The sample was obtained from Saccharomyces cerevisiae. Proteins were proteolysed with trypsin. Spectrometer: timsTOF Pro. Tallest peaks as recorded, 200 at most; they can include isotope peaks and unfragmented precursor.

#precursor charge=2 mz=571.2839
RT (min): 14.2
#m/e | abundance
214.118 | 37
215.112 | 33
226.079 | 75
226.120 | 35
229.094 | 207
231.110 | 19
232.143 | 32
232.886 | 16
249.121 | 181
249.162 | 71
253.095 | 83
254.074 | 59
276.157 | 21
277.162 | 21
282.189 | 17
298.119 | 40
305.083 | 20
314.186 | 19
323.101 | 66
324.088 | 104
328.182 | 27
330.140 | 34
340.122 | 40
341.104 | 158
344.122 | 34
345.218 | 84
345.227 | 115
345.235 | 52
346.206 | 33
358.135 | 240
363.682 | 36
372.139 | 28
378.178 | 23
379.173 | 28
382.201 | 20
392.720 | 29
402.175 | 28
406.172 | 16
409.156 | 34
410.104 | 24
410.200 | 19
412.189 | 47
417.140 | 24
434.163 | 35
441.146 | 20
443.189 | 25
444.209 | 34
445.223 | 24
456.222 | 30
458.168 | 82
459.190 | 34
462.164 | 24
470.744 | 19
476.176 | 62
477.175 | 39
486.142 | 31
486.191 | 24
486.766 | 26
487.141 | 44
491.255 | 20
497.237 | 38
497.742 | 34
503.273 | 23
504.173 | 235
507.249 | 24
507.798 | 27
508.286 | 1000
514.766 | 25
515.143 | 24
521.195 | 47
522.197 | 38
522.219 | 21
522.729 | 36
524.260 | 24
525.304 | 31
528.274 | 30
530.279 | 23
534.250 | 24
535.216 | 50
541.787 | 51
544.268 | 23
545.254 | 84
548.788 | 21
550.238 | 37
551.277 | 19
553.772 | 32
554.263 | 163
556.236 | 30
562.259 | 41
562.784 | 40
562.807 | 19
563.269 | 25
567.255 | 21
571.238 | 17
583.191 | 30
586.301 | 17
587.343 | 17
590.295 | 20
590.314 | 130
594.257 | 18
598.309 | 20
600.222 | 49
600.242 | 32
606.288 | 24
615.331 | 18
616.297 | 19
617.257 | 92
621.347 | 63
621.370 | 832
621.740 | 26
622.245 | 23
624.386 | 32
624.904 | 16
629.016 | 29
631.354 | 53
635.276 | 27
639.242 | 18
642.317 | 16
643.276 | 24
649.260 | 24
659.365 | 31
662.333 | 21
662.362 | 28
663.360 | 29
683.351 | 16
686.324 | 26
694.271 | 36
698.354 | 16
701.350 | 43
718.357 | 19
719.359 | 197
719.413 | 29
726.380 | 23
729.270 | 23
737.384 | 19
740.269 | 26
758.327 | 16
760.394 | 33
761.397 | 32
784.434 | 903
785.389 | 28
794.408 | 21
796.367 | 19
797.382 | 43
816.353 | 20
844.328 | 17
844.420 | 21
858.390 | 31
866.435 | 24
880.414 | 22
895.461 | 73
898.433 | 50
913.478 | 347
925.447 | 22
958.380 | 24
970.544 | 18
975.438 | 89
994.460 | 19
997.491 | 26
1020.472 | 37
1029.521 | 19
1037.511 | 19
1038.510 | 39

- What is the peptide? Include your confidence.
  {"NNEYIYIGR": "confident, 99%"}

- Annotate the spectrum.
  215.112 -> y2-NH3, 229.094 -> b2, 232.143 -> y2, 330.140 -> a3, 340.122 -> b3-H2O, 341.104 -> b3-NH3, 345.227 -> y3, 358.135 -> b3, 392.720 -> y6(2+), 491.255 -> y4-NH3, 504.173 -> b4-NH3, 508.286 -> y4, 521.195 -> b4, 617.257 -> b5-NH3, 621.370 -> y5, 784.434 -> y6, 895.461 -> y7-H2O, 913.478 -> y7

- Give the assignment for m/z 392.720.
  For m/z 392.720, the assignment is y6(2+): the last 6 residues (YIYIGR), charge 2+.

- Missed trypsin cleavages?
  None were missed.

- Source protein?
  Ammonia transport outward protein 2 (ATO2, P32907), residues 50 to 58; number of other genes with the same peptide: 1.